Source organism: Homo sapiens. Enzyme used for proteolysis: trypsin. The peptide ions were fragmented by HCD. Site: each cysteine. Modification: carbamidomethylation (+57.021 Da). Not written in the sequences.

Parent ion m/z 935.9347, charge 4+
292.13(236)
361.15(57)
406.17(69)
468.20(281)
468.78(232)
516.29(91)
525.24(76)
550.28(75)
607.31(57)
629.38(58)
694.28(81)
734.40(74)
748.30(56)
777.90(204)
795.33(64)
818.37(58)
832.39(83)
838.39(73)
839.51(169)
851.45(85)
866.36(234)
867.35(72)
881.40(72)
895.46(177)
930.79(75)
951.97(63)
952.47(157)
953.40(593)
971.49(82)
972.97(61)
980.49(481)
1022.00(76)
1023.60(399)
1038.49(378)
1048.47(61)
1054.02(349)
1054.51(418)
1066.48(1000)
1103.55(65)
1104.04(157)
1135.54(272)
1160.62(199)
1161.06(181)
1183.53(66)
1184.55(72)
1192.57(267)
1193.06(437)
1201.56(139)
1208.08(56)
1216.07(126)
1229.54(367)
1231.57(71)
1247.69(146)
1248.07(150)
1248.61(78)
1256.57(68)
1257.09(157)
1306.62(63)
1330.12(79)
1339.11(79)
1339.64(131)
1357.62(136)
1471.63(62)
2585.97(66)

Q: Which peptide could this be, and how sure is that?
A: DDRGSYTASIYQNYM(+15.99)GNSFSGYSHSPPLLQVNR (very high)

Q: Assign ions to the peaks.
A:
292.13	internal-YQ
406.17	internal-YQN
468.20	b9-H2O²⁺
468.78	y8²⁺
516.29	y4
525.24	b10-NH3²⁺
629.38	y5
694.28	b6
734.40	y13²⁺
777.90	y14²⁺
795.33	b7
839.51	y7
851.45	y15²⁺
866.36	b8
951.97	y17²⁺
953.40	b9
971.49	y18-H2O²⁺
980.49	y18²⁺
1023.60	y9
1038.49	a10
1048.47	b10-H2O
1054.02	y19²⁺
1066.48	b10
1103.55	y20-CH4SO²⁺
1135.54	y20²⁺
1192.57	y21²⁺
1201.56	a11
1229.54	b11
1247.69	y11
1248.07	y22-NH3²⁺
1256.57	y22²⁺
1357.62	b12
1471.63	b13

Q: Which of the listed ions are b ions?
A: b6, b7, b8, b9, b10, b11, b12 and b13.

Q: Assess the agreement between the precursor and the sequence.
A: theoretical_mz=935.9313; error=+3.6 ppm.